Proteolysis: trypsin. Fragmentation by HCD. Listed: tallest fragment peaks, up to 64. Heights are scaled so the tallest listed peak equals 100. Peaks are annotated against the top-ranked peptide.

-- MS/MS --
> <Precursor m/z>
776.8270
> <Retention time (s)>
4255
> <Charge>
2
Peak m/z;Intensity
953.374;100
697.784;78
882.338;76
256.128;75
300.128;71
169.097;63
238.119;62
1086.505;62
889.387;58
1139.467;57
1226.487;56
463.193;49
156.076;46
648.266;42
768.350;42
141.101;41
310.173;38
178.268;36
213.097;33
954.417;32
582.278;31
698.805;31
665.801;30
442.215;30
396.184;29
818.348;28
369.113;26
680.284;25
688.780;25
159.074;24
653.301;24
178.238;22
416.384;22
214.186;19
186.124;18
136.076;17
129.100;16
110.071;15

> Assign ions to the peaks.
ion	m/z
y1 +H	156.076
y2 +G	213.097
y3 +S	300.128
y4 +Y	463.193
y6 +NA	648.266
y8 +SM[Oxidation]	882.338
y9 +A	953.374
y10 +W	1139.467
y11 +S	1226.487
y13^2 +PA	697.784
b2 +GT	159.074
b3 +P	256.128
y13-H2O^2	688.780
b3-H2O	238.119
b5-H2O	396.184
b7-H2O	653.301
internal PA-CO	141.101
internal PA	169.097
imm. H	110.071
imm. Y	136.076

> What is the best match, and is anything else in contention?
GTPASWASM[Oxidation]NAYSGH [99%]

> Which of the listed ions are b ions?
b2 and b3.

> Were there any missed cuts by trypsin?
None.